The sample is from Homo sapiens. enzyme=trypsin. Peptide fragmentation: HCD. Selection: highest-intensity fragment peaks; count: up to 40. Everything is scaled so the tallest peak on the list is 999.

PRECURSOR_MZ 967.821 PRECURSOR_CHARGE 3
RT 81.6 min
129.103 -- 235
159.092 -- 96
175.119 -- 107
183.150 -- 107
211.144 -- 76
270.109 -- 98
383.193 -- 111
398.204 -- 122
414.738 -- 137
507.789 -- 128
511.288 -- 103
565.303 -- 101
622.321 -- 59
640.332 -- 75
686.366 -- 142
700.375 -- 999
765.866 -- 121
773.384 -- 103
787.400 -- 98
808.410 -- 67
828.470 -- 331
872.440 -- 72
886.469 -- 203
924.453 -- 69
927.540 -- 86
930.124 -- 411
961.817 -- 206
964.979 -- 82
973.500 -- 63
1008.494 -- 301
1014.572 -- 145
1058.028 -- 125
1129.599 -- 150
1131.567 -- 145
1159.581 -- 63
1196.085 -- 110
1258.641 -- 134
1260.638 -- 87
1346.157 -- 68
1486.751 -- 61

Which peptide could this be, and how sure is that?
LPGDKEFVSWQQDLEDSVKPTQQAR
Probability: 0.99

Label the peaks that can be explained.
imm W 159.09; y1 175.12; a2 183.15; b2 211.14; internal PGD 270.11; b4 383.19; internal PGDK 398.20; y7++ 414.74; y9++ 507.79; b5 511.29; y10++ 565.30; b6-H2O 622.32; b6 640.33; y12++ 686.37; y6 700.38; b13++ 765.87; b7 787.40; y7 828.47; b8 886.47; y8 927.54; y24+++ 930.12; p-H2O+++ 961.82; y16++ 964.98; b9 973.50; y17++ 1008.49; y9 1014.57; y18++ 1058.03; y10 1129.60; y19++ 1131.57; b10 1159.58; y20++ 1196.09; y11 1258.64; y23++ 1346.16; y13 1486.75